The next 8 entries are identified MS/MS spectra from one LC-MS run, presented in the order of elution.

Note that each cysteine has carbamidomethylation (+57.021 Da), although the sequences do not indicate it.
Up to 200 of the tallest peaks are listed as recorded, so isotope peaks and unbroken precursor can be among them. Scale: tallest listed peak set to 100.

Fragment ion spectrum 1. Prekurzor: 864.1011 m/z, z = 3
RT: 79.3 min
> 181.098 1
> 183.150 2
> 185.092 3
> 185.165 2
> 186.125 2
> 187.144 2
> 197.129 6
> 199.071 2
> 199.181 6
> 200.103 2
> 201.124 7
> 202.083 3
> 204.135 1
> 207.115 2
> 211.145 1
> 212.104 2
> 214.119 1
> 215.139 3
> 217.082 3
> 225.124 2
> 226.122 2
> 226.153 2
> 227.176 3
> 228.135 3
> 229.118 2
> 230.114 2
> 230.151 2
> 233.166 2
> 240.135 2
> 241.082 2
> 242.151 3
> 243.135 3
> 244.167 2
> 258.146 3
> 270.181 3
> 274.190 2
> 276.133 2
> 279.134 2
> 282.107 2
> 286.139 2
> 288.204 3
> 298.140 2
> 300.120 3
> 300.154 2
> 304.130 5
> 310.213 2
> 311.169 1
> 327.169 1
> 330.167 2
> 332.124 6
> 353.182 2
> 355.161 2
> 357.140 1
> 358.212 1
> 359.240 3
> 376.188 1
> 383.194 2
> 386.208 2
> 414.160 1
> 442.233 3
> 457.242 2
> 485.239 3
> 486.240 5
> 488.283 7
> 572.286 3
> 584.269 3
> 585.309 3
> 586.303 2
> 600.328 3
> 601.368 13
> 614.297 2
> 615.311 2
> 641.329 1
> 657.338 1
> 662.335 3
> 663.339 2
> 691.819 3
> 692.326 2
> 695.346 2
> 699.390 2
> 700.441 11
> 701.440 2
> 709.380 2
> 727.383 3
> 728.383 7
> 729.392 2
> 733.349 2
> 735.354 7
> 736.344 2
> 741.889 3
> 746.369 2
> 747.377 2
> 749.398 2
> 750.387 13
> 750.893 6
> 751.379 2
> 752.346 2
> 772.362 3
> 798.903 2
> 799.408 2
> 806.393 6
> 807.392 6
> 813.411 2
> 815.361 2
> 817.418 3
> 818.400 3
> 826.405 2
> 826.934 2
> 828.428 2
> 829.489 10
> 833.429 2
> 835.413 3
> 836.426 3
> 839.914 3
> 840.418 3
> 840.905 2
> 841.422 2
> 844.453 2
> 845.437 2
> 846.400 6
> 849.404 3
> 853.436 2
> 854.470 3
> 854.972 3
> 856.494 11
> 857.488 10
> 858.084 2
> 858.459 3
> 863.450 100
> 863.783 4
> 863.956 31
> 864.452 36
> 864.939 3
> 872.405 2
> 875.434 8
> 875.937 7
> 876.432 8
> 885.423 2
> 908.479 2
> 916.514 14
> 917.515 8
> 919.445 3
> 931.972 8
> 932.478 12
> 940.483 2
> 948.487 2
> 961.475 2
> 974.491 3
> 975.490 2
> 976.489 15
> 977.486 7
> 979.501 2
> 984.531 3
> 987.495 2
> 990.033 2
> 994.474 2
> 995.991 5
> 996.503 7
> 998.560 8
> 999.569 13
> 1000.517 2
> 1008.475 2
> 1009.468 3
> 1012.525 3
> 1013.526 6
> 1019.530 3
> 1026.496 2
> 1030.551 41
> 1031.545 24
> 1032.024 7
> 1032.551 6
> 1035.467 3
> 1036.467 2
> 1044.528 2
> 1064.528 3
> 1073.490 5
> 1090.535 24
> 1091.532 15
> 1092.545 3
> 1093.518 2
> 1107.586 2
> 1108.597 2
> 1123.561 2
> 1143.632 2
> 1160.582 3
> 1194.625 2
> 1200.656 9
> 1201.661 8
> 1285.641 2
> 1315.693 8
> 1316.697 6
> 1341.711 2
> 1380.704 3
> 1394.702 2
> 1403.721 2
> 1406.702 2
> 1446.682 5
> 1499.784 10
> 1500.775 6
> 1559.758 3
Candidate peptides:
#1 KEQWYAGINPSDGINSEVLEAIR selected as M+1 0.90
Molecular formula: C114H177N31O38; Matched intensity: 38%; Bond coverage: 18 of 22
Peak assignments:
m/z 185.092: b(3)-NH3^2
m/z 199.071: internal-SE-H2O
m/z 201.124: internal-EV-CO
m/z 202.083: internal-NS
m/z 212.104: internal-NP
m/z 215.139: internal-LE-CO
m/z 217.082: internal-SE
m/z 225.124: internal-LE-H2O
m/z 228.135: internal-IN
m/z 229.118: internal-EV
m/z 230.151: a(2)
m/z 240.135: b(2)-H2O
m/z 242.151: internal-AGI
m/z 243.135: internal-LE
m/z 258.146: b(2)
m/z 282.107: internal-PSD-H2O
m/z 286.139: internal-DGI
m/z 288.204: y(2)
m/z 300.120: internal-PSD
m/z 357.140: internal-PSDG
m/z 358.212: a(3)
m/z 359.240: y(3)
m/z 386.208: b(3)
m/z 414.160: internal-NPSD
m/z 488.283: y(4)
m/z 572.286: b(4)
m/z 584.269: internal-PSDGIN
m/z 601.368: y(5)
m/z 700.441: y(6)
m/z 701.440: y(6)+i
m/z 735.354: b(5)
m/z 741.889: y(14)-NH3^2
m/z 750.387: y(14)^2
m/z 750.893: y(14)^2+i
m/z 798.903: y(15)-NH3^2
m/z 799.408: y(15)-NH3^2+i
m/z 806.393: b(6)
m/z 807.392: b(6)+i
m/z 829.489: y(7)
m/z 858.084: precursor-NH3^3
m/z 872.405: b(16)-NH3^2
m/z 916.514: y(8)
m/z 917.515: y(8)+i
m/z 976.489: b(8)
m/z 977.486: b(8)+i
m/z 1000.517: y(19)-H2O^2
m/z 1012.525: y(9)-H2O
m/z 1013.526: y(9)-NH3
m/z 1030.551: y(9)
m/z 1073.490: b(9)-NH3
m/z 1090.535: b(9)
m/z 1091.532: b(9)+i
m/z 1092.545: b(9)+2i
m/z 1143.632: y(10)
m/z 1200.656: y(11)
m/z 1201.661: y(11)+i
m/z 1315.693: y(12)
m/z 1316.697: y(12)+i
m/z 1446.682: b(13)
m/z 1499.784: y(14)
m/z 1500.775: y(14)+i
m/z 1559.758: b(14)

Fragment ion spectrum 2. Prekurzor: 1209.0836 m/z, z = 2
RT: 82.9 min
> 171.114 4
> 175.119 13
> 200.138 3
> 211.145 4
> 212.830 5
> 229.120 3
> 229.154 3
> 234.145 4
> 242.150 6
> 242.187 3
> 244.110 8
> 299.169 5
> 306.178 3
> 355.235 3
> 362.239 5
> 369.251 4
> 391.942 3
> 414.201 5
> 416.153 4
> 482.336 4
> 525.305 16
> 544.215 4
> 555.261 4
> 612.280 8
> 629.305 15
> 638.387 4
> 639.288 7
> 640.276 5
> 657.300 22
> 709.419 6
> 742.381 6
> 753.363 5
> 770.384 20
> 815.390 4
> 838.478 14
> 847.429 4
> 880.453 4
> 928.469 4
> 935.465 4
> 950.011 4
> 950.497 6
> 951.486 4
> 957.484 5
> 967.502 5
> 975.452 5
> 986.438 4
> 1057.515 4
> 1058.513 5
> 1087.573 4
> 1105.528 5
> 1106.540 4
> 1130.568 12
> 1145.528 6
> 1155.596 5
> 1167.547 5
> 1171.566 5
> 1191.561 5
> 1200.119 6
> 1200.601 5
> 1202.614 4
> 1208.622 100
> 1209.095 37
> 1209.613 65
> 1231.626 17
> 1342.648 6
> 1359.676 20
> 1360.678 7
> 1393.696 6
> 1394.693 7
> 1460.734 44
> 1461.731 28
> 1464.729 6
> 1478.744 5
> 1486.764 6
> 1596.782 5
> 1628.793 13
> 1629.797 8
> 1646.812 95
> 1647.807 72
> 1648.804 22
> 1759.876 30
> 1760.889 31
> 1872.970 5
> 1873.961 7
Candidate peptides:
#1 GWGDQLIWTQTYEEALYKSK selected as M+1 0.90
Molecular formula: C112H162N26O34; Matched intensity: 61%; Bond coverage: 17 of 19
Peak assignments:
m/z 234.145: y(2)
m/z 242.150: internal-QL
m/z 244.110: b(2)
m/z 355.235: internal-QLI
m/z 362.239: y(3)
m/z 414.201: internal-GDQL
m/z 416.153: b(4)
m/z 525.305: y(4)
m/z 544.215: b(5)
m/z 629.305: a(6)
m/z 638.387: y(5)
m/z 639.288: b(6)-H2O
m/z 640.276: b(6)-NH3
m/z 657.300: b(6)
m/z 709.419: y(6)
m/z 753.363: b(7)-NH3
m/z 770.384: b(7)
m/z 815.390: y(13)-NH3^2
m/z 838.478: y(7)
m/z 880.453: y(14)^2
m/z 928.469: y(15)-NH3^2
m/z 950.497: y(8)-NH3
m/z 967.502: y(8)
m/z 1057.515: b(9)
m/z 1058.513: y(17)^2
m/z 1130.568: y(9)
m/z 1167.547: b(10)-H2O
m/z 1171.566: y(19)-NH3^2
m/z 1231.626: y(10)
m/z 1342.648: y(11)-NH3
m/z 1359.676: y(11)
m/z 1360.678: y(11)+i
m/z 1460.734: y(12)
m/z 1461.731: y(12)+i
m/z 1628.793: y(13)-H2O
m/z 1629.797: y(13)-H2O+i
m/z 1646.812: y(13)
m/z 1647.807: y(13)+i
m/z 1648.804: y(13)+2i
m/z 1759.876: y(14)
m/z 1760.889: y(14)+i
m/z 1872.970: y(15)
m/z 1873.961: y(15)+i

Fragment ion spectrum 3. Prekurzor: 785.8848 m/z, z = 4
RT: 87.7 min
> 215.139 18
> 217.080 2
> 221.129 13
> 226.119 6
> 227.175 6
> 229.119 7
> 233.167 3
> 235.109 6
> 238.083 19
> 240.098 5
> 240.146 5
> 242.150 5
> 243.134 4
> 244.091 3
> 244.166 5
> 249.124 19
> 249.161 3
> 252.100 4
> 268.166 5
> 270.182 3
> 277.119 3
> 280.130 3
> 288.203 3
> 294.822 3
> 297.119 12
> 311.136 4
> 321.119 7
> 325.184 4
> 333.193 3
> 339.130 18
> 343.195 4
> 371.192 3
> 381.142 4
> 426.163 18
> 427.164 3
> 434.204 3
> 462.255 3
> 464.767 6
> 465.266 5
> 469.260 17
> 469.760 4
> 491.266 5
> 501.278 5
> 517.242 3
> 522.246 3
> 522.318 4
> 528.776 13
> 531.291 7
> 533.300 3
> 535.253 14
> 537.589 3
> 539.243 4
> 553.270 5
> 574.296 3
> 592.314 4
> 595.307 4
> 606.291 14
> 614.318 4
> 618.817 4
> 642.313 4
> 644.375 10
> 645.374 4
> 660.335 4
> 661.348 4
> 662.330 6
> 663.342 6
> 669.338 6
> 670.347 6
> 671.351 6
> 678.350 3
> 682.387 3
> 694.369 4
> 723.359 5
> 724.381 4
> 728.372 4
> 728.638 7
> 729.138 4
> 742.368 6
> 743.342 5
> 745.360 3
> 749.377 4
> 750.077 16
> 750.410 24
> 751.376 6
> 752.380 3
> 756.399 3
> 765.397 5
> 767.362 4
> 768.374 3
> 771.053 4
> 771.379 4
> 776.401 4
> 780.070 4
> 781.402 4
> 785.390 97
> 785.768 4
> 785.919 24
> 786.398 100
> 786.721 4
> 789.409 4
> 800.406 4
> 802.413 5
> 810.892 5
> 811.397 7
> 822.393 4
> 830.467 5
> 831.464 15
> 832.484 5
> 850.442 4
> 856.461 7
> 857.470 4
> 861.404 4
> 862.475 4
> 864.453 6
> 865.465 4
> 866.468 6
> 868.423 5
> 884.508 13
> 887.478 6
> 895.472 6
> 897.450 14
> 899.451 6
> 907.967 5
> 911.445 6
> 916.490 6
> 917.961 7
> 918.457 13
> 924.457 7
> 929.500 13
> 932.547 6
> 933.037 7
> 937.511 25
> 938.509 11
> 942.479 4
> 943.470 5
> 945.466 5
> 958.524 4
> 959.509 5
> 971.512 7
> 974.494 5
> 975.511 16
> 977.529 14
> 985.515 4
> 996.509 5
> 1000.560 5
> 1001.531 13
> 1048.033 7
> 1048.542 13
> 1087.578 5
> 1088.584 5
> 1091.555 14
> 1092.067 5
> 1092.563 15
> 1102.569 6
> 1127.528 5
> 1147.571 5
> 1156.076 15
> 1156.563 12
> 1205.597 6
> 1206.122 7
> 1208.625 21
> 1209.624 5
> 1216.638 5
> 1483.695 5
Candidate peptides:
#1 [Acetyl]-MNGTLTAVESFLTIHSGPEGLSIHDGTWK 0.90
Molecular formula: C139H214N36O45S; Precursor error: -5.8 ppm; Matched intensity: 12%; Bond coverage: 14 of 28
Peak assignments:
m/z 333.193: y(2)
m/z 491.266: y(4)
m/z 528.776: y(9)^2
m/z 606.291: y(5)
m/z 742.368: y(14)^2
m/z 743.342: y(6)
m/z 771.053: y(21)^3
m/z 781.402: precursor-H2O^4
m/z 810.892: y(15)^2
m/z 811.397: y(15)^2+i
m/z 917.961: y(17)^2
m/z 918.457: y(17)^2+i
m/z 943.470: y(8)
m/z 974.494: y(18)^2
m/z 1048.033: y(19)^2
m/z 1048.542: y(19)^2+i
m/z 1091.555: y(20)^2
m/z 1147.571: y(21)-NH3^2
m/z 1156.076: y(21)^2
m/z 1205.597: y(22)^2
m/z 1483.695: y(14)

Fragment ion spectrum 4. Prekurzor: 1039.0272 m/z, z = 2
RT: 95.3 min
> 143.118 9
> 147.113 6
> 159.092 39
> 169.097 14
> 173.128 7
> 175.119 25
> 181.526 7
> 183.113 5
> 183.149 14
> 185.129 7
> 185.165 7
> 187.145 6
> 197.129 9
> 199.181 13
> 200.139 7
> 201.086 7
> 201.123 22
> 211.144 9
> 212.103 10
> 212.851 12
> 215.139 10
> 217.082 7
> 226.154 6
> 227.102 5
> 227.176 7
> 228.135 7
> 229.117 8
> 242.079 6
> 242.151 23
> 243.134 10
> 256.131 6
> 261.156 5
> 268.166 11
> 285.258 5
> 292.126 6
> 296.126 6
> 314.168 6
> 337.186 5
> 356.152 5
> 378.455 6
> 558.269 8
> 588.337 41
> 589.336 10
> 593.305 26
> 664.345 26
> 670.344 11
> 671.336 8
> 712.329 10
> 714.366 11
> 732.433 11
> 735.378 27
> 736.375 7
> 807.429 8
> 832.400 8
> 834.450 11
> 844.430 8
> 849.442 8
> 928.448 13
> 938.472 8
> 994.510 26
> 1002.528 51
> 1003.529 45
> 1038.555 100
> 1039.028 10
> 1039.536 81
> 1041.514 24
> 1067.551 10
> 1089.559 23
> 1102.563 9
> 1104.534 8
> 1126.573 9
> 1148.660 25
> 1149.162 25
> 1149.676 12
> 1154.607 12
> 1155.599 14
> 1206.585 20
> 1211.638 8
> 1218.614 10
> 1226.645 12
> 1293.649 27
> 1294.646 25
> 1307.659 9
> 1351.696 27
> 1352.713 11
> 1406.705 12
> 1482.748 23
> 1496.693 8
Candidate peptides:
#1 AELDQLLSGFGLEDPGSSLK selected as M+1 0.90
Molecular formula: C91H146N22O33; Matched intensity: 25%; Bond coverage: 9 of 19
Peak assignments:
m/z 147.113: y(1)
m/z 201.086: b(2)
m/z 292.126: internal-SGF
m/z 314.168: b(3)
m/z 588.337: y(6)
m/z 589.336: y(6)+i
m/z 670.344: b(6)
m/z 832.400: y(8)
m/z 928.448: y(9)-NH3
m/z 938.472: y(18)^2
m/z 994.510: y(19)-NH3^2
m/z 1002.528: y(10)
m/z 1003.529: y(10)+i
m/z 1206.585: y(12)
m/z 1226.645: b(12)-H2O
m/z 1293.649: y(13)
m/z 1294.646: y(13)+i
m/z 1406.705: y(14)

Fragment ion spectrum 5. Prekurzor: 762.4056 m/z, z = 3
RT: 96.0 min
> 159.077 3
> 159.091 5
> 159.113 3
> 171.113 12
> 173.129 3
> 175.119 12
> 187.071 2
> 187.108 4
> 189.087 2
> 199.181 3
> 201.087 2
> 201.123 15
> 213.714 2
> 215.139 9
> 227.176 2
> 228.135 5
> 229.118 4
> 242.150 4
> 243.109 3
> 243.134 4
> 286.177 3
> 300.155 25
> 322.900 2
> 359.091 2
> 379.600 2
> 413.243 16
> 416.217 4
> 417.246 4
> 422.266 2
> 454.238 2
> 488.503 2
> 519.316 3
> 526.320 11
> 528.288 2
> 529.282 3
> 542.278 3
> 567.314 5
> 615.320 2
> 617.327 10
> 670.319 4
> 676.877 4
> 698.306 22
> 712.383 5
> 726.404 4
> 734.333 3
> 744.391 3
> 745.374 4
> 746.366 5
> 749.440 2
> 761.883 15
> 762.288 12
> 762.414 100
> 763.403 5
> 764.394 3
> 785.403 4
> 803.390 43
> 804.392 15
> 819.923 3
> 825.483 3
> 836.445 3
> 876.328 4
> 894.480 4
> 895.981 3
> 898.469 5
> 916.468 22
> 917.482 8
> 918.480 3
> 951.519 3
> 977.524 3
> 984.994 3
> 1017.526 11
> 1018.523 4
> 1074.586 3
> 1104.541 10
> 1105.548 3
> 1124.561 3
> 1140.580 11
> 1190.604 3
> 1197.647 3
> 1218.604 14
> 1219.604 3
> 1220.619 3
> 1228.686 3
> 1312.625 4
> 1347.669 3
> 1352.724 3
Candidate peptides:
#1 AVEILADIIQNSTLGEAEIER selected as M+1 0.90
Molecular formula: C98H166N26O36; Matched intensity: 48%; Bond coverage: 15 of 20
Peak assignments:
m/z 159.077: internal-AD-CO
m/z 171.113: b(2)
m/z 175.119: y(1)
m/z 187.071: internal-AD
m/z 189.087: internal-ST
m/z 199.181: internal-IL-CO
m/z 201.087: internal-EA
m/z 201.123: internal-VE-CO
m/z 215.139: internal-TL
m/z 227.176: internal-IL
m/z 229.118: internal-VE
m/z 242.150: internal-IQ
m/z 243.109: internal-QN
m/z 243.134: internal-EI
m/z 300.155: b(3)
m/z 413.243: b(4)
m/z 416.217: internal-NSTL
m/z 417.246: y(3)
m/z 526.320: b(5)
m/z 528.288: y(4)-H2O
m/z 617.327: y(5)
m/z 712.383: b(7)
m/z 746.366: y(6)
m/z 803.390: y(7)
m/z 804.392: y(7)+i
m/z 825.483: b(8)
m/z 898.469: y(8)-H2O
m/z 916.468: y(8)
m/z 1017.526: y(9)
m/z 1018.523: y(9)+i
m/z 1104.541: y(10)
m/z 1105.548: y(10)+i
m/z 1218.604: y(11)
m/z 1219.604: y(11)+i

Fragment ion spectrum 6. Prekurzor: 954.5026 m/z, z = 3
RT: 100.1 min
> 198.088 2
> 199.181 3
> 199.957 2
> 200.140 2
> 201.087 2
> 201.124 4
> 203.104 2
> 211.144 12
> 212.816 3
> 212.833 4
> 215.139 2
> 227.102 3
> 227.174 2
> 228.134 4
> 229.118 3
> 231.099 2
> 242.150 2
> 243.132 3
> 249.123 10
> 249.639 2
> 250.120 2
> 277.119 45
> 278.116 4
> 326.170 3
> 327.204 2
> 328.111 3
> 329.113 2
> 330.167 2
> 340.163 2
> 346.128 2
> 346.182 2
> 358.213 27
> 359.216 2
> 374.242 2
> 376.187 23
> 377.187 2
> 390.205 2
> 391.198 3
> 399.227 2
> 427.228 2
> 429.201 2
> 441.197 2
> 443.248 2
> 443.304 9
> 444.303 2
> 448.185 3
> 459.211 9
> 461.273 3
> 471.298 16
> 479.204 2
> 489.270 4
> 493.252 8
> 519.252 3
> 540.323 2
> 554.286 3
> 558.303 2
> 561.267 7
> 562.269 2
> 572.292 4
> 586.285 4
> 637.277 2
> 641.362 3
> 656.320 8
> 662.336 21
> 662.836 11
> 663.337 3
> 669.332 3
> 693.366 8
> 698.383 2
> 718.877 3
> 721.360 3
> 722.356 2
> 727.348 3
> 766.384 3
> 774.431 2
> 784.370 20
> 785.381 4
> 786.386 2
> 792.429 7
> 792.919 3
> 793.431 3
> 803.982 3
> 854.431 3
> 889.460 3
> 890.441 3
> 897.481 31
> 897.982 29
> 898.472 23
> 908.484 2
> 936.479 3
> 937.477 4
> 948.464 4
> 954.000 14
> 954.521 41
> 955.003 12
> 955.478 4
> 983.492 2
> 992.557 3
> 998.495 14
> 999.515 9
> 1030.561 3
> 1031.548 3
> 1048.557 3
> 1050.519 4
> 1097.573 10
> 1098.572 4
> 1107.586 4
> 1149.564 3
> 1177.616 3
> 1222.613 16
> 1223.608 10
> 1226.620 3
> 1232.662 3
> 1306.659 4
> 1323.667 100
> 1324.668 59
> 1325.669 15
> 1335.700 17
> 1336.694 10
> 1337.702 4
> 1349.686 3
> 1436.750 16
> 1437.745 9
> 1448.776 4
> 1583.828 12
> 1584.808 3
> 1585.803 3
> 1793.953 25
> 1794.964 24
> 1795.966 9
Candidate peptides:
#1 FEVLNYTSIPIFLPEVTIGAHQTDR selected as M+1 0.90
Molecular formula: C132H202N32O39; Matched intensity: 62%; Bond coverage: 15 of 24
Peak assignments:
m/z 200.140: internal-LN-CO
m/z 201.124: internal-SI
m/z 211.144: internal-IP
m/z 215.139: internal-TI
m/z 227.102: internal-PE
m/z 228.134: internal-LN
m/z 229.118: internal-EV
m/z 242.150: internal-IGA
m/z 249.123: a(2)
m/z 250.120: internal-NY-CO
m/z 277.119: b(2)
m/z 278.116: internal-NY
m/z 326.170: internal-PEV
m/z 327.204: internal-VLN
m/z 330.167: internal-EVT
m/z 358.213: internal-PIF
m/z 359.216: internal-PIF+i
m/z 374.242: internal-IFL
m/z 376.187: b(3)
m/z 377.187: b(3)+i
m/z 391.198: y(3)
m/z 399.227: internal-TSIP
m/z 443.248: internal-EVTI
m/z 461.273: a(4)
m/z 471.298: internal-IPIF
m/z 489.270: b(4)
m/z 519.252: y(4)
m/z 586.285: b(5)-NH3
m/z 662.336: y(12)^2
m/z 662.836: y(12)^2+i
m/z 663.337: y(12)^2+2i
m/z 718.877: y(13)^2
m/z 727.348: y(6)
m/z 766.384: b(6)
m/z 784.370: y(7)
m/z 897.481: y(16)^2
m/z 897.982: y(16)^2+i
m/z 998.495: y(9)
m/z 1050.519: b(9)-NH3
m/z 1097.573: y(10)
m/z 1098.572: y(10)+i
m/z 1177.616: y(21)-H2O^2
m/z 1226.620: y(11)
m/z 1323.667: y(12)
m/z 1324.668: y(12)+i
m/z 1325.669: y(12)+2i
m/z 1436.750: y(13)
m/z 1437.745: y(13)+i
m/z 1583.828: y(14)
m/z 1793.953: y(16)
m/z 1794.964: y(16)+i
m/z 1795.966: y(16)+2i

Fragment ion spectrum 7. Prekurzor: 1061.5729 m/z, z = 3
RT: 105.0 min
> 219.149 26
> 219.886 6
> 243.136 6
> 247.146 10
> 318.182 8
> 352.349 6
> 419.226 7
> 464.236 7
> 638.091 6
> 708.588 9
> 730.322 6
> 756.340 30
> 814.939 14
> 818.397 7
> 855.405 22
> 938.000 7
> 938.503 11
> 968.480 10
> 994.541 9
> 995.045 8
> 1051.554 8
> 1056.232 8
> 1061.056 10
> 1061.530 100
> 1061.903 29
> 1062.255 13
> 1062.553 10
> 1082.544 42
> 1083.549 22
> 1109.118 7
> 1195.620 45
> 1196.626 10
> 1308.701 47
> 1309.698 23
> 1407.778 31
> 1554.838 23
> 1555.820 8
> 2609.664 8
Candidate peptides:
#1 VFAENKEIQKLAEQFVLLNLVYETTDK 0.90
Molecular formula: C146H232N34O45; Precursor error: +1.8 ppm; Matched intensity: 63%; Bond coverage: 12 of 26
Peak assignments:
m/z 219.149: a(2)
m/z 243.136: internal-EI
m/z 247.146: b(2)
m/z 318.182: b(3)
m/z 464.236: y(4)
m/z 756.340: y(6)
m/z 814.939: b(14)^2
m/z 818.397: b(7)
m/z 855.405: y(7)
m/z 938.000: b(16)^2
m/z 938.503: b(16)^2+i
m/z 968.480: y(8)
m/z 994.541: b(17)^2
m/z 995.045: b(17)^2+i
m/z 1082.544: y(9)
m/z 1083.549: y(9)+i
m/z 1195.620: y(10)
m/z 1196.626: y(10)+i
m/z 1308.701: y(11)
m/z 1309.698: y(11)+i
m/z 1407.778: y(12)
m/z 1554.838: y(13)

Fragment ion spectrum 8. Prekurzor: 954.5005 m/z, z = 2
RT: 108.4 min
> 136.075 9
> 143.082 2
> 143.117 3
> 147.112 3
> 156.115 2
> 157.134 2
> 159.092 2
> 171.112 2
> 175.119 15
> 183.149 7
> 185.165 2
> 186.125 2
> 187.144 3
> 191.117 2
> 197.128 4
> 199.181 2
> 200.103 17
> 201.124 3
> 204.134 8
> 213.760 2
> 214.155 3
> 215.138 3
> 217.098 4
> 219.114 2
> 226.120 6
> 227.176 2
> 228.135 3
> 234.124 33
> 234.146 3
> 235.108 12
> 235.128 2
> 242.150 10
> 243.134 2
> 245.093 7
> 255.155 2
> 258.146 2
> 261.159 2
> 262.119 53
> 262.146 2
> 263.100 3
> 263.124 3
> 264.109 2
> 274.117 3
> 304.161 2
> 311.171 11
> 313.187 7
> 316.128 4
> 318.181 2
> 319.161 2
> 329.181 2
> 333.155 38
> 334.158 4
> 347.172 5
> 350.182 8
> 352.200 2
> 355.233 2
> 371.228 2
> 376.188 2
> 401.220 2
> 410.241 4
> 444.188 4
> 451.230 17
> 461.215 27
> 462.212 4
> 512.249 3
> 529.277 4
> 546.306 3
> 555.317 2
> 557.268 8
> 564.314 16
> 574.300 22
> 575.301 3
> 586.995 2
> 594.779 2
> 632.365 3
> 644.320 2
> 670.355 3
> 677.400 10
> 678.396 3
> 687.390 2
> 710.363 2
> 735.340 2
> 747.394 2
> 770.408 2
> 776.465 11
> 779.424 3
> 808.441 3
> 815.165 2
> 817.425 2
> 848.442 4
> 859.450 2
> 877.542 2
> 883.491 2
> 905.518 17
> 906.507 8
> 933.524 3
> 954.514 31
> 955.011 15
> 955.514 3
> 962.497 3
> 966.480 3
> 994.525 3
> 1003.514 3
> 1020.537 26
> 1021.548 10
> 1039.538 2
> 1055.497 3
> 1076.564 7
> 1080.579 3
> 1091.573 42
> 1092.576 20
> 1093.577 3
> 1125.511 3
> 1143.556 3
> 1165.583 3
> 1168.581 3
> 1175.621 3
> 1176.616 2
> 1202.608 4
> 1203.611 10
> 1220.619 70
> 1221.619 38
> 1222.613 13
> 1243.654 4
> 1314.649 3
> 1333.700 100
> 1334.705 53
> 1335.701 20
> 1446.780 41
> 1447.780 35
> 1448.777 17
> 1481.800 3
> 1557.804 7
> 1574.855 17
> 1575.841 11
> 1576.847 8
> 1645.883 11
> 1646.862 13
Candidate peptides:
#1 NFAQIIEADEVLLFER selected as M+1 0.90
Molecular formula: C87H135N21O27; Matched intensity: 73%; Bond coverage: 14 of 15
Peak assignments:
m/z 175.119: y(1)
m/z 191.117: internal-FA-CO
m/z 199.181: internal-II-CO
m/z 200.103: internal-AQ
m/z 214.155: internal-QI-CO
m/z 215.138: internal-IE-CO
m/z 219.114: internal-FA
m/z 227.176: internal-II
m/z 234.124: a(2)
m/z 235.128: a(2)+i
m/z 242.150: internal-QI
m/z 243.134: internal-IE
m/z 245.093: b(2)-NH3
m/z 261.159: internal-LF
m/z 262.119: b(2)
m/z 263.124: b(2)+i
m/z 304.161: y(2)
m/z 313.187: internal-AQI
m/z 316.128: b(3)-NH3
m/z 333.155: b(3)
m/z 334.158: b(3)+i
m/z 347.172: internal-FAQ
m/z 355.233: internal-QII
m/z 444.188: b(4)-NH3
m/z 451.230: y(3)
m/z 461.215: b(4)
m/z 546.306: y(4)-H2O
m/z 557.268: b(5)-NH3
m/z 564.314: y(4)
m/z 574.300: b(5)
m/z 575.301: b(5)+i
m/z 670.355: b(6)-NH3
m/z 677.400: y(5)
m/z 687.390: b(6)
m/z 776.465: y(6)
m/z 905.518: y(7)
m/z 1003.514: y(8)-NH3
m/z 1020.537: y(8)
m/z 1021.548: y(8)+i
m/z 1091.573: y(9)
m/z 1092.576: y(9)+i
m/z 1093.577: y(9)+2i
m/z 1202.608: y(10)-H2O
m/z 1203.611: y(10)-H2O+i
m/z 1220.619: y(10)
m/z 1221.619: y(10)+i
m/z 1222.613: y(10)+2i
m/z 1333.700: y(11)
m/z 1334.705: y(11)+i
m/z 1335.701: y(11)+2i
m/z 1446.780: y(12)
m/z 1447.780: y(12)+i
m/z 1448.777: y(12)+2i
m/z 1557.804: y(13)-NH3
m/z 1574.855: y(13)
m/z 1645.883: y(14)

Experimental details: Source organism: Homo sapiens. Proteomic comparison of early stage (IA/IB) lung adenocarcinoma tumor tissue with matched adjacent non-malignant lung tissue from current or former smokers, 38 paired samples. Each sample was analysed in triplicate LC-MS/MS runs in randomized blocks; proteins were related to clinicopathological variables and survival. Experimental condition: material: lung tissue; clinical group: lung adenocarcinoma tumor; method: nanoLC-MS/MS, Q Exactive Plus, data-dependent, label-free. Proteins were subjected to digestion with trypsin. The technique used to fragment the peptides was HCD.